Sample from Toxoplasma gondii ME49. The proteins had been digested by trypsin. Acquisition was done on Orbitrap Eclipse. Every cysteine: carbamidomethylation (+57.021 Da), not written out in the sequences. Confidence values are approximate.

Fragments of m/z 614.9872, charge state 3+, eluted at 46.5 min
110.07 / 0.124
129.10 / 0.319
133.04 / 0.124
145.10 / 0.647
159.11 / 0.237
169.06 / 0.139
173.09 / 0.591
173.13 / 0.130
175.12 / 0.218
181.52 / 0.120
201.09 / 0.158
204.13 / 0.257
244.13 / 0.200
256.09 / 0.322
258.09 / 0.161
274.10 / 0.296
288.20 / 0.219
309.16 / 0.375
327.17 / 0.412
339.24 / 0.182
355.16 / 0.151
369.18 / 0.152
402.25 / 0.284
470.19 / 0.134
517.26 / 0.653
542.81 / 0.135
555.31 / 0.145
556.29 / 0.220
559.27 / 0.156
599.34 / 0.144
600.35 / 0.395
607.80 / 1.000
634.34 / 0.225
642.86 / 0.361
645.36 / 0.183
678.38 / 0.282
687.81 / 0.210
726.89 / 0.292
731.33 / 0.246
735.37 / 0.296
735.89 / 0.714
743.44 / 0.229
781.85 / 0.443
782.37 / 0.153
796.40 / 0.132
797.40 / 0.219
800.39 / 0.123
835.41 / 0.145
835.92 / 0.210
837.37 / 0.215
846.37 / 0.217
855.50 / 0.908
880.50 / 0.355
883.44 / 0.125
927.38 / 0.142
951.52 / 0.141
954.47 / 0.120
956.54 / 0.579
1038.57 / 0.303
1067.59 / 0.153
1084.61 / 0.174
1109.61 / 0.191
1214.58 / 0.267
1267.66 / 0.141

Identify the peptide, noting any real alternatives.
EGSVDASLQTPLKPTDGK
Probability: 0.99

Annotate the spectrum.
* 129.10 = y1-H2O+
* 169.06 = b2-H2O+
* 204.13 = y2+
* 256.09 = b3-H2O+
* 274.10 = b3+
* 309.16 = internal QTP-H2O
* 327.17 = internal QTP
* 339.24 = internal PLK
* 355.16 = b4-H2O+
* 470.19 = b5-H2O+
* 517.26 = y5+
* 542.81 = y10++
* 599.34 = y11++
* 634.34 = y12-NH3++
* 642.86 = y12++
* 645.36 = y6+
* 678.38 = y13++
* 726.89 = y14-H2O++
* 855.50 = y8+
* 956.54 = y9+
* 1084.61 = y10+
Apparently also in the isolation window: TAAESDSAASAHELVGLGR [z=3] - b2+ 173.09, y1+ 175.12, b3+ 244.13, y4+ 402.25, y7+ 743.44, y8+ 880.50, y10+ 1038.57, y11+ 1109.61